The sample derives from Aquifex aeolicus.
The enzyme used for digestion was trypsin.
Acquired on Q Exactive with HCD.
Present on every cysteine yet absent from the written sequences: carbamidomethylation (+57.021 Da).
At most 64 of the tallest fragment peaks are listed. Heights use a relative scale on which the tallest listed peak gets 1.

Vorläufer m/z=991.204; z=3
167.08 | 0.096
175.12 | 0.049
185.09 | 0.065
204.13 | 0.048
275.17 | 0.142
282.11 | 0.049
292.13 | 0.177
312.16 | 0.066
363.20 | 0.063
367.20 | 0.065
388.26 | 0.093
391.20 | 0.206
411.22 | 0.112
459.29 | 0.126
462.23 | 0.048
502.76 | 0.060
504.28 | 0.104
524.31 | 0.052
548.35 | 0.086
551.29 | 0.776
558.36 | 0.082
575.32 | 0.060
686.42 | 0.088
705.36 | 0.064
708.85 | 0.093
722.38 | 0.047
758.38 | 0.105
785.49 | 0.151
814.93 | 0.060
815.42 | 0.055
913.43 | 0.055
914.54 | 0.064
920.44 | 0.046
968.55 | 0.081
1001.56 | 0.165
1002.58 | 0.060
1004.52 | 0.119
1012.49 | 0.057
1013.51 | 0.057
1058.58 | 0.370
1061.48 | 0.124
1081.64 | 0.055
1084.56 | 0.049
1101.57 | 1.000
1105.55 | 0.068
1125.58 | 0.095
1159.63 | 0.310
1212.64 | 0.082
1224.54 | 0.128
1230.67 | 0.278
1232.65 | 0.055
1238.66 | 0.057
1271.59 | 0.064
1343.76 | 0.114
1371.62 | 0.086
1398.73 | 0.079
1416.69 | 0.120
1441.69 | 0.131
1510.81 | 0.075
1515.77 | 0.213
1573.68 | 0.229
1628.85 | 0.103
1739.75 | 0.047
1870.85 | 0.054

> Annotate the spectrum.
275.17 (y3), 292.13 (b3), 312.16 (internal PDV), 363.20 (a4), 388.26 (y4), 391.20 (b4), 411.22 (internal PDVV), 459.29 (y5), 504.28 (b5), 524.31 (internal PDVVI), 558.36 (y6), 575.32 (b6), 686.42 (y7), 708.85 (b14²⁺), 758.38 (b15²⁺), 785.49 (y8), 814.93 (b16²⁺), 920.44 (b9), 1001.56 (y10), 1058.58 (y11), 1105.55 (b11), 1159.63 (y12), 1230.67 (y13), 1343.76 (y14), 1416.69 (b14), 1515.77 (b15), 1628.85 (b16)

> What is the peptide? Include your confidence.
GAYVIADTEGKPDVVIIATGSEVQVALGAK
Confidence in the match: very high, 99%

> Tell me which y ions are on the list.
y3, y4, y5, y6, y7, y8, y10, y11, y12, y13 and y14.

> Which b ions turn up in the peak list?
b3, b4, b5, b6, b9, b11, b14, b15 and b16.